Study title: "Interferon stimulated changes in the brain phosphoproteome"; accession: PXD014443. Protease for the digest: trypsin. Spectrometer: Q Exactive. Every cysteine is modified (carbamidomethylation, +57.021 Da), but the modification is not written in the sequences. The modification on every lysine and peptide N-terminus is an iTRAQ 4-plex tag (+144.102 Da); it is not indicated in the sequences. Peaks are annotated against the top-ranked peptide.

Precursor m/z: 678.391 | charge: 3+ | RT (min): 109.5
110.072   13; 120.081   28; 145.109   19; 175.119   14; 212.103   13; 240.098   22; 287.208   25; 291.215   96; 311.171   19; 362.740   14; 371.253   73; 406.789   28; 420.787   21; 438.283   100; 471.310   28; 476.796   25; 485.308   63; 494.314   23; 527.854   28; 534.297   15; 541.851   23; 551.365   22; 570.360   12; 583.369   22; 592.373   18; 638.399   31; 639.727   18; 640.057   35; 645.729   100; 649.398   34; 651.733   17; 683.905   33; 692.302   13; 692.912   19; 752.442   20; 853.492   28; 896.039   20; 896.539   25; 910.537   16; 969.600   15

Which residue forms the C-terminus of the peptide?
Lysine, written K.

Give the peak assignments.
{"y1": 291.215, "y2": 438.283, "y3": 551.365, "y4": 638.399, "y5": 752.442, "y6": 853.492, "b2++": 287.208, "b6++": 534.297, "b4-H3PO4++": 371.253, "b5-H3PO4++": 420.787, "b6-H3PO4": 969.600, "b6-H3PO4++": 485.308, "b7-H3PO4++": 541.851, "b8-H3PO4++": 592.373, "b9-H3PO4++": 649.398, "b10-H3PO4++": 692.912, "prec-H3PO4+++": 645.729, "imm F": 120.081, "tag ion": 145.109}

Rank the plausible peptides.
KRVS(+79.97)VELTNSLFK
Match probability: 99%
Lower-ranked matches: none found

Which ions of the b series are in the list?
b2 and b6.